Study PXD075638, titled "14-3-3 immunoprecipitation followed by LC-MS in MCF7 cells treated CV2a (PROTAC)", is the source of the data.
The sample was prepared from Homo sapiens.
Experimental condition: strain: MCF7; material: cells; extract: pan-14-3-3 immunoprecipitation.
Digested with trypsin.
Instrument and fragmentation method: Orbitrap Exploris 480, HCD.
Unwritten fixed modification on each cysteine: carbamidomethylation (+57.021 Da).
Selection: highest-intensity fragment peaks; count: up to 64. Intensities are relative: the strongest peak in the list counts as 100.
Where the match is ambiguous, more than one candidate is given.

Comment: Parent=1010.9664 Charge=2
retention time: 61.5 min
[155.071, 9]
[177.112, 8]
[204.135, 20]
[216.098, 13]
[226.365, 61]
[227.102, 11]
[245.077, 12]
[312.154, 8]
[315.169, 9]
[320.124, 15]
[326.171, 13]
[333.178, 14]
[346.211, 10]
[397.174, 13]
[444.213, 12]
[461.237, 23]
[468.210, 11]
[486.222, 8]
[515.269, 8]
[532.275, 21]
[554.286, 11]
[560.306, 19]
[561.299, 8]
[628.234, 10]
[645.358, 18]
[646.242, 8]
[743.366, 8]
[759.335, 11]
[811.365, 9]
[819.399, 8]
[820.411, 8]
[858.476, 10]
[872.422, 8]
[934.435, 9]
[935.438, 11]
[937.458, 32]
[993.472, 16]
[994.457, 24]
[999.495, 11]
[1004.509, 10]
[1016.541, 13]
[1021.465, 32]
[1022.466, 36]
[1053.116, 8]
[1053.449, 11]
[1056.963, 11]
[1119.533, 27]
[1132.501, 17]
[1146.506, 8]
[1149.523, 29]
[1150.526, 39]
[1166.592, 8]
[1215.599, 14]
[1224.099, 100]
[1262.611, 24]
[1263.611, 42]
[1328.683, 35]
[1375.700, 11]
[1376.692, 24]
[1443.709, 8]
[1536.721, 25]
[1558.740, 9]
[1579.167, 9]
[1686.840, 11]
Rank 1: EDLGACLLQSDCVVQEGK
Conf.: secure, 99%
Could also be: none
Formula: C82H137N23O32S2; Calculated monoisotopic mass: 2019.9241 Da; Precursor mass error: -2.9 ppm; Share of listed intensity explained: 35%; Protein's organism: Homo sapiens; Neutral mass: 2019.918 Da; Residues whose order the peaks leave open: E1-D2, L3-A5, C12-V13, G17-K18
Fragment annotation: 204.14 -> y2, 245.08 -> b2, 315.17 -> y3-18, 333.18 -> y3, 397.17 -> b4-18, 444.21 -> y4-17, 461.24 -> y4, 468.21 -> b5-18, 486.22 -> b5, 515.27 -> int. CLLQ, 560.31 -> y5, 759.34 -> b7, 819.40 -> y7, 872.42 -> b8, 934.44 -> y8, 935.44 -> y8 iso1, 1021.47 -> y9, 1022.47 -> y9 iso1, 1132.50 -> y10-17, 1149.52 -> y10, 1150.53 -> y10 iso1, 1262.61 -> y11, 1375.70 -> y12